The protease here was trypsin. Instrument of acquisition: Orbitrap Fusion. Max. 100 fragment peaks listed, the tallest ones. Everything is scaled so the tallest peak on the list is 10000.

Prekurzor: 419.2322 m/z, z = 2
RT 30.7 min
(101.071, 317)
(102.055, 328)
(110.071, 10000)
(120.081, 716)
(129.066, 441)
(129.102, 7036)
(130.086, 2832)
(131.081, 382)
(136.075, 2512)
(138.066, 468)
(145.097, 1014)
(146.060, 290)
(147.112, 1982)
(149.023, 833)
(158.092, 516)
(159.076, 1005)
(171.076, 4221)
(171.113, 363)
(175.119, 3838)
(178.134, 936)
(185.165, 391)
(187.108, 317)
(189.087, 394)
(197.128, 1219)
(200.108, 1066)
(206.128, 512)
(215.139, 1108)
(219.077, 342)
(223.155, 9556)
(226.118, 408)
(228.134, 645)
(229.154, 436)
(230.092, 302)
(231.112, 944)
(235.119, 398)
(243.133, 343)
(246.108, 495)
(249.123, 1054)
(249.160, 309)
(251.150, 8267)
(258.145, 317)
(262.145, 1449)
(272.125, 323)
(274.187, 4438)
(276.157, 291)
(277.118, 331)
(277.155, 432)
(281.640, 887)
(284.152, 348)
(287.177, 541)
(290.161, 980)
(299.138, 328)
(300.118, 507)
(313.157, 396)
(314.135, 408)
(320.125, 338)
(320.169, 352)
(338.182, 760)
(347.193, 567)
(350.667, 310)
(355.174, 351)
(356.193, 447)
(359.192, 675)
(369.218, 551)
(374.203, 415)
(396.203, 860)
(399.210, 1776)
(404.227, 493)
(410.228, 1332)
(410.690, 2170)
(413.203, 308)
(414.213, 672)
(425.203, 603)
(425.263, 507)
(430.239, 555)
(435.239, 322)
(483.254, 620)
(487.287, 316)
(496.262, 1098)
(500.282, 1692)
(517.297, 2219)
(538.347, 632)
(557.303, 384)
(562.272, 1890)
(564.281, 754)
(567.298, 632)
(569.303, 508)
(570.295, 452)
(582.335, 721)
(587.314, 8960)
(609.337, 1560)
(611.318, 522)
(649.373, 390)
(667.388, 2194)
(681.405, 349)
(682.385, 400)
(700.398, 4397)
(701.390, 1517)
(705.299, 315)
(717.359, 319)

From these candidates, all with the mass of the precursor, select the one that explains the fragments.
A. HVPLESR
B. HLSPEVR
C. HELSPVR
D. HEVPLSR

B, peptide HLSPEVR. b and y ions that find a matching peak: 2 for A, 9 for B, 4 for C and 2 for D.

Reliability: 99%
Ion assignments: 102.055: imm. E | 110.071: imm. H | 158.092: y1-NH3 | 175.119: y1 | 223.155: a2 | 251.150: b2 | 274.187: y2 | 314.135: internal SPE | 320.169: b3-H2O | 338.182: b3 | 410.228: prec-H2O++ | 413.203: internal SPEV | 435.239: b4 | 483.254: y4-NH3 | 500.282: y4 | 564.281: b5 | 569.303: y5-H2O | 587.314: y5 | 682.385: y6-H2O | 700.398: y6